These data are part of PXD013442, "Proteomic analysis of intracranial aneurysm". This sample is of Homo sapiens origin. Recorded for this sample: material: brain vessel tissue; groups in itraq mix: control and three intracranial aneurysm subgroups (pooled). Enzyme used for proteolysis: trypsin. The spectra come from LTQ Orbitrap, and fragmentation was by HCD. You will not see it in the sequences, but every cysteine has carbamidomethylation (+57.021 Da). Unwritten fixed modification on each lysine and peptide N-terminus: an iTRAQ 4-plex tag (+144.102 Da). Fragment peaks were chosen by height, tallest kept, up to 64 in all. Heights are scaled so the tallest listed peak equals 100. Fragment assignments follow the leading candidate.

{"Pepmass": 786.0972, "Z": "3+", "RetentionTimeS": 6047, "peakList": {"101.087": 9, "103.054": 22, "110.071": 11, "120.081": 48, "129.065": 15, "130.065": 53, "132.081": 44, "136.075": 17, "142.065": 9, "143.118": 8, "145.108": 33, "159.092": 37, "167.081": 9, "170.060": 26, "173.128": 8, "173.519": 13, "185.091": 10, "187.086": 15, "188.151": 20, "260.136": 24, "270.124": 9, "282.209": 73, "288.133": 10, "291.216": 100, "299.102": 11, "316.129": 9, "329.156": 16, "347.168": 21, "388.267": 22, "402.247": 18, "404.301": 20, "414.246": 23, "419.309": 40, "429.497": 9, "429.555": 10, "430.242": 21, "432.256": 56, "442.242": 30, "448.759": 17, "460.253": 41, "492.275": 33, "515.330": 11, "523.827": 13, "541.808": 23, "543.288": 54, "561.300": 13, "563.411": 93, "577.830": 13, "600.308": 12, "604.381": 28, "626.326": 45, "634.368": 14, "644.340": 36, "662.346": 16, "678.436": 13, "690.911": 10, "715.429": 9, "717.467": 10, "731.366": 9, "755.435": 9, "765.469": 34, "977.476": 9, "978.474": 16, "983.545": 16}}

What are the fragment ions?
291.216 → y1
563.411 → y2
282.209 → y2^2+
678.436 → y3
765.469 → y4
448.759 → y5^2+
983.545 → y6
492.275 → y6^2+
541.808 → y7^2+
260.136 → b1
347.168 → b2
460.253 → b3
561.300 → b4
662.346 → b5
977.476 → b7
329.156 → b2-H2O
442.242 → b3-H2O
543.288 → b4-H2O
644.340 → b5-H2O
432.256 → a3
270.124 → internal TW-H2O
288.133 → internal TW
316.129 → internal WE
159.092 → imm. W
145.108 → tag ion

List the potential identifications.
* DSITTWEILAVSMSDKK, 99%

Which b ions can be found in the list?
b1, b2, b3, b4, b5 and b7.